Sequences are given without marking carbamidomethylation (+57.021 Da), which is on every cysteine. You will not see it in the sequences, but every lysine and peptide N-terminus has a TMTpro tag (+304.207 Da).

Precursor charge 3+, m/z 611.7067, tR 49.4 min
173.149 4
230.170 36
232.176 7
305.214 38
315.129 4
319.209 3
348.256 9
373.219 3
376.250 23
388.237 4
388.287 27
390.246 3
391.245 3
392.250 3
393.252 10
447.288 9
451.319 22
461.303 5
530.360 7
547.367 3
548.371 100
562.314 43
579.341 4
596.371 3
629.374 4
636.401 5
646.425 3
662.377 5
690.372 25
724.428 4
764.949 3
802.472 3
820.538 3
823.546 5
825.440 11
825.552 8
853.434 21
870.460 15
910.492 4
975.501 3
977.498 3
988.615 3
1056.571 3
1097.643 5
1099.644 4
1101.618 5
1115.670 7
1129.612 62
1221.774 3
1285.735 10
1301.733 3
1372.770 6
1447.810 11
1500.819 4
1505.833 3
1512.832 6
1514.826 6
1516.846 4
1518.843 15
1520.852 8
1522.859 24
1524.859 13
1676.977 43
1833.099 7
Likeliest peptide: AADQYKPK
P(correct): 99%
Close rivals: n/a
Chemical formula: C65[13C]21H140N14[15N]6O22 | Calculated monoisotopic mass: 1832.0978 Da | Bond coverage: 7 of 7 | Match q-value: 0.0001 | Protein: Fatty acid synthase (Fasn, P19096)
Assignments: tag ion = 305.214 | internal ADQ = 315.129 | a1 = 348.256 | b1 = 376.250 | b2 = 447.288 | y1 = 451.319 | y2-H2O = 530.360 | y2 = 548.371 | b3 = 562.314 | y5 2+ = 636.401 | a4 = 662.377 | b4 = 690.372 | internal QYK = 724.428 | a5 = 825.440 | b5 = 853.434 | b6 = 1285.735 | parent = 1833.099

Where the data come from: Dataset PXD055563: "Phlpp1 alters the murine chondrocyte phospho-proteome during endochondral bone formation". Organism(s): Mus musculus. Sample conditions: material: chondrocytes; extract: total protein (unenriched); fraction: 11. The protease here was trypsin. Acquired on Orbitrap Fusion Lumos.